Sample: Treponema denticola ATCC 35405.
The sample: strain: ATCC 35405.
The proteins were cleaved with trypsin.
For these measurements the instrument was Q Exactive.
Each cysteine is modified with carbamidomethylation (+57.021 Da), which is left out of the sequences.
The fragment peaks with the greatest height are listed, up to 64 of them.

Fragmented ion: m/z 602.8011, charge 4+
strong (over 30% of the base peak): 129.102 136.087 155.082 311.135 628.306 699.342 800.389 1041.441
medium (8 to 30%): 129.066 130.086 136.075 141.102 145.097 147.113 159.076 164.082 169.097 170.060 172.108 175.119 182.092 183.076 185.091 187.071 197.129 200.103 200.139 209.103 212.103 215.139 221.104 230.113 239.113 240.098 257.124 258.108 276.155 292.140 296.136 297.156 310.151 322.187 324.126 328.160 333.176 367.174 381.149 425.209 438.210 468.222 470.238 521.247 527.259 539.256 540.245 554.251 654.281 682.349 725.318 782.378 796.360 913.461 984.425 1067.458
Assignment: QAQQTGEAKPAQQELTATGHADK
Confidence in the match: 0.90
Calculated mass: 2407.1728 Da
Backbone bonds with an ion: 9 of 22
Protein's organism: Treponema denticola
Stretches of unproven order: Q1-A2, Q4-L15, A21-D22
Peak labels:
mz,ion
129.102,y1-H2O+
130.086,y1-NH3+
141.102,int. PA-CO
147.113,y1+
159.076,int. TG
169.097,int. PA
172.108,a2+
182.092,b2-H2O+
183.076,b2-NH3+
187.071,int. GE
197.129,int. LT-H2O
200.103,b2+
200.139,int. AK
209.103,int. HA
212.103,int. QT-H2O
215.139,int. LT
230.113,int. QT
240.098,int. QE-H2O
257.124,int. QQ
258.108,int. QE
296.136,int. TGH
297.156,int. PAQ
310.151,b3-H2O+
311.135,b3-NH3+
328.160,b3+
333.176,y3+
367.174,int. ATGH
381.149,int. GHAD
438.210,b4-H2O+
470.238,y4+
527.259,y5+
539.256,b5-H2O+
540.245,b5-NH3+
628.306,y6+
699.342,y7+
725.318,b7-H2O+
782.378,y8-H2O+
796.360,b8-H2O+
800.389,y8+